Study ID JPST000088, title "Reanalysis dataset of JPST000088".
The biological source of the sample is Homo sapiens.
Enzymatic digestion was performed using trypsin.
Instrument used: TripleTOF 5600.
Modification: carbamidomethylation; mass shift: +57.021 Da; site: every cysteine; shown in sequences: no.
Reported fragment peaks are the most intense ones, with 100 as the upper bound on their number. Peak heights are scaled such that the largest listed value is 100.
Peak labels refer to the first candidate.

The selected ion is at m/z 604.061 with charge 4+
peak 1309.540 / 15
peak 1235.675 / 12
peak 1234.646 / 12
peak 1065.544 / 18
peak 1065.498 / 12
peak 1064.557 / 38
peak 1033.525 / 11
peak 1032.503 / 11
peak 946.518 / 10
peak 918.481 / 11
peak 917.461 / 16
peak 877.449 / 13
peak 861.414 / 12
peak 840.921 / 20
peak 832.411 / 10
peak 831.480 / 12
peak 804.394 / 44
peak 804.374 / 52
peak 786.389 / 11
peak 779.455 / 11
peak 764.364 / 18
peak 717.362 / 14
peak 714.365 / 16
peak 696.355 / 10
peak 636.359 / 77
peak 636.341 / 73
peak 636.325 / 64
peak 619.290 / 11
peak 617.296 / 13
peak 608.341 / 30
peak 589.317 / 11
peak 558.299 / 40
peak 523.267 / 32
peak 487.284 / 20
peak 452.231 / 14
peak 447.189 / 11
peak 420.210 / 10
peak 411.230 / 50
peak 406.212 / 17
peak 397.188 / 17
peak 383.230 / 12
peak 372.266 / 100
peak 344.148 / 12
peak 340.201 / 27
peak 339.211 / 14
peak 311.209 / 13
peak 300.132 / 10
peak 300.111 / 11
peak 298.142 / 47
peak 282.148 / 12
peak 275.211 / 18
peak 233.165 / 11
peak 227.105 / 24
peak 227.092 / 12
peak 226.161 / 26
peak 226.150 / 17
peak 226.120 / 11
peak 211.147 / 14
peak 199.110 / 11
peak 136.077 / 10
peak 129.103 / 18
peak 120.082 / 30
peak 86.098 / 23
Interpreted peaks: 275.211 -> y2 +KK; 372.266 -> y3 +P; 804.374 -> y7; 917.461 -> y8 +L; 589.317 -> y10++ +LF; 1234.646 -> y11 +G; 840.921 -> y15++; 211.147 -> b2 +IP; 411.230 -> b4 +EA; 636.341 -> b7 +PAG; 1032.503 -> b11; 129.103 -> y1-H2O; 832.411 -> y15-NH3++; 226.120 -> internal PAG; 282.148 -> internal PPS; 298.142 -> internal PEA; 617.296 -> internal PSDFGL; 86.098 -> immonium L/I; 120.082 -> immonium F
Leading candidate: IPEAPAGPPSDFGLFLSDDDPKK, 99%
Mods: none
Chemical formula: C110H165N25O36
Explained intensity: 39%
Bonds covered: 11 of 22
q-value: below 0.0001
From protein: Talin-1 (TLN1, Q9Y490)
Residues: 36-58
Precursor neutral mass: 2412.215 Da
Residues whose order the peaks leave open: I1-P2, E3-A4, P5-G7, P9-D11, L14-F15, S17-D20